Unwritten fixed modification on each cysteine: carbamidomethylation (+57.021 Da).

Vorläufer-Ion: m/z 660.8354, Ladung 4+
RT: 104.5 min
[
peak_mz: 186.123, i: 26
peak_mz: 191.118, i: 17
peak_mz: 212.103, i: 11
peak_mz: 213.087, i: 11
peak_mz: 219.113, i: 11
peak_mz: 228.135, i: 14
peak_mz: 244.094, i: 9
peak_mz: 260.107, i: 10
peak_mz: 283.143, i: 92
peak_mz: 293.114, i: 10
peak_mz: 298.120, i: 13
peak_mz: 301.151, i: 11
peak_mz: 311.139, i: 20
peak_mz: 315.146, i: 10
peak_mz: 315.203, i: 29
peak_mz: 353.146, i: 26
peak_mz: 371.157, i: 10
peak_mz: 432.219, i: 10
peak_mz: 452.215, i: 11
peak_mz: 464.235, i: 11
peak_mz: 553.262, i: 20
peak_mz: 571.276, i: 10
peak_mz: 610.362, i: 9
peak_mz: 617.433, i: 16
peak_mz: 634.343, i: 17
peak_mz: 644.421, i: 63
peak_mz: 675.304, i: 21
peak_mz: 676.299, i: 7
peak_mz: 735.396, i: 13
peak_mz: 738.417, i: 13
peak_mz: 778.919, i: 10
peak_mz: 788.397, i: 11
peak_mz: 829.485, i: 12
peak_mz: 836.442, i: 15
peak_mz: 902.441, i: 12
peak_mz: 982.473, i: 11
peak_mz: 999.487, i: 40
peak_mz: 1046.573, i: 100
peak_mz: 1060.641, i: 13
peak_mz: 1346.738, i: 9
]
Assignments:
464.235 y4
634.343 y6
735.396 y7
836.442 y8
1046.573 y10
1346.738 y13
311.139 b2
778.919 y15-NH3++
283.143 a2
301.151 int(DGK)
371.157 int(PDGT)
571.276 int(PDGTVT)
Putative peptide: YFPDGTVTWQVDGKPLTTGIETSK
Confidence: 0.90
Mods: none
Formula: C120H182N28O39
Calculated mass: 2639.3119 Da
Mass error: +0.2 ppm
Intensity explained: 40%
Backbone bonds with an ion: 7 of 23
Measured neutral mass: 2639.312 Da
Probably mixed in: SPAQILQWQVLSNTVPAK, 3+, precursor 660.70. Ions: y3 315.203, b6 610.362, b7 738.417, y8 829.485

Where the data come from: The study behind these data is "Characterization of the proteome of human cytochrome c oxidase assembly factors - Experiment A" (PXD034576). Organism of origin: Homo sapiens. Recorded for this sample: strain: HEK293T; material: cultured kidney cells. Proteolysis was carried out with trypsin. Spectra from LTQ Orbitrap.